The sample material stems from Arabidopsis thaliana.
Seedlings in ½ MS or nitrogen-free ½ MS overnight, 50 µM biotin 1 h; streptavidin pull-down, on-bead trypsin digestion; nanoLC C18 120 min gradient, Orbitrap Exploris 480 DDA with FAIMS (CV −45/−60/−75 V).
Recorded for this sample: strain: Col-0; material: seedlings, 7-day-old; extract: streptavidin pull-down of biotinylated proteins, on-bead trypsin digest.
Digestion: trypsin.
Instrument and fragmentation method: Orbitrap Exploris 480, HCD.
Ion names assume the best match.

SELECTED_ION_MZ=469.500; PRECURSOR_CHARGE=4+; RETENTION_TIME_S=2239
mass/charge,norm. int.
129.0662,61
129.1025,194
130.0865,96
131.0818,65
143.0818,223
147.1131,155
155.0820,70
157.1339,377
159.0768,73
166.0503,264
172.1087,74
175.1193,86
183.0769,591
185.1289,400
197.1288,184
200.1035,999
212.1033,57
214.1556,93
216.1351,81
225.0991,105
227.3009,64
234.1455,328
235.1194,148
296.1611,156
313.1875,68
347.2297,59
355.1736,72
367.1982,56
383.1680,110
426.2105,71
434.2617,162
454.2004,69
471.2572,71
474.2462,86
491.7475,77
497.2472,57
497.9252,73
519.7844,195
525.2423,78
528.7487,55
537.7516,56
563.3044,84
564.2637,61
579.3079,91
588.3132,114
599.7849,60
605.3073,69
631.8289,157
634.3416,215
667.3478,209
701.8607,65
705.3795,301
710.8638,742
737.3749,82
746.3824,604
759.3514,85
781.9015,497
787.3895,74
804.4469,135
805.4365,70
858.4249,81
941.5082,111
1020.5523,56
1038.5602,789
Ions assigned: y1 at 147.1131, y2 at 234.1455, y3 at 347.2297, y4 at 434.2617, y5 at 563.3044, y6 at 634.3416, y7 at 705.3795, y8 at 804.4469, y9 at 941.5082, y9++ at 471.2572, y10 at 1038.5602, y10++ at 519.7844, y11++ at 588.3132, y12++ at 631.8289, y13++ at 667.3478, y14++ at 710.8638, y14+++ at 474.2462, y15++ at 746.3824, y15+++ at 497.9252, y16++ at 781.9015, b2 at 200.1035, b3 at 313.1875, y1-H2O at 129.1025, y1-NH3 at 130.0865, y2-H2O at 216.1351, y10-H2O at 1020.5523, y11-H2O++ at 579.3079, y14-H2O++ at 701.8607, y15-H2O++ at 737.3749, b2-NH3 at 183.0769, b3-NH3 at 296.1611, b4-NH3 at 367.1982, a2 at 172.1087, AS-CO internal at 131.0818, AA internal at 143.0818, IA-CO internal at 157.1339, AS internal at 159.0768, IA internal at 185.1289, SH internal at 225.0991, HP internal at 235.1194, SASH internal at 383.1680, PHVAAE internal at 605.3073
Possible peptides: {"AQIAASASHPHVAAESLSK": "99%"}
Modifications: none
Formula: C80H131N25O27
Calculated mass: 1873.9646 Da
Explained intensity: 83%
Cleavages seen: 17 of 18
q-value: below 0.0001